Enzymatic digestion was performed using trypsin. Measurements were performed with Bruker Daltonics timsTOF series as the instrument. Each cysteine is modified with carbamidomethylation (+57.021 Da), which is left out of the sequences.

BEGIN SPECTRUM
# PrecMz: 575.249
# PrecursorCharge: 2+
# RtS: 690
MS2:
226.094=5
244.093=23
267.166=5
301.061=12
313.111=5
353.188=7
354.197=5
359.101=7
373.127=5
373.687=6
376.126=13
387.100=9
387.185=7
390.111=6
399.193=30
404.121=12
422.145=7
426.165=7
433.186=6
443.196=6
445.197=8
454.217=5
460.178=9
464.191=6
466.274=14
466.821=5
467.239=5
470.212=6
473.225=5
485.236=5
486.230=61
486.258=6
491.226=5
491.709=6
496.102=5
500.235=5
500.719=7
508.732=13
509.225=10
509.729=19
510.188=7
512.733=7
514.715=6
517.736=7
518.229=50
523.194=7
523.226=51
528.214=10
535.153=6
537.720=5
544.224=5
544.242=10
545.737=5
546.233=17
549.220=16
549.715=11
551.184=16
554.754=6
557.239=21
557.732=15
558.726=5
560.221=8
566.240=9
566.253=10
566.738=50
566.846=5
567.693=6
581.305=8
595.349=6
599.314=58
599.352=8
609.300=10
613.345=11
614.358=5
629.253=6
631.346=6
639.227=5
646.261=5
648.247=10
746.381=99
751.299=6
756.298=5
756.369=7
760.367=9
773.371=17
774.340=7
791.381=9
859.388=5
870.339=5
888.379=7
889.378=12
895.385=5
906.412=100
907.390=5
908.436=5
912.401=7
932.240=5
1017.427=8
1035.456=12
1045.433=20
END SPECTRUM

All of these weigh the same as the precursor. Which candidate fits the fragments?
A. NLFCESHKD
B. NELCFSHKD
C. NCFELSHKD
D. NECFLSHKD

D fits best. In terms of matched b and y ions, the counts are 7 for A, 9 for B, 10 for C and 13 for D.

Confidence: high, 99%
Assignments: y3 at 399.193; y4 at 486.230; y5 at 599.314; y6 at 746.381; y7 at 906.412; y8 at 1035.456; y8^2 at 518.229; b2 at 244.093; b3 at 404.121; b4 at 551.184; b6 at 751.299; b7 at 888.379; b8^2 at 508.732; y5-H2O at 581.305; y7-NH3 at 889.378; y7-NH3^2 at 445.197; y8-H2O at 1017.427; y8-H2O^2 at 509.225; b3-NH3 at 387.100; b5-H2O at 646.261; b7-H2O at 870.339; a3 at 376.126; a4 at 523.194; parent-H2O^2 at 566.253; parent-NH3^2 at 566.738; internal-LSHK at 466.274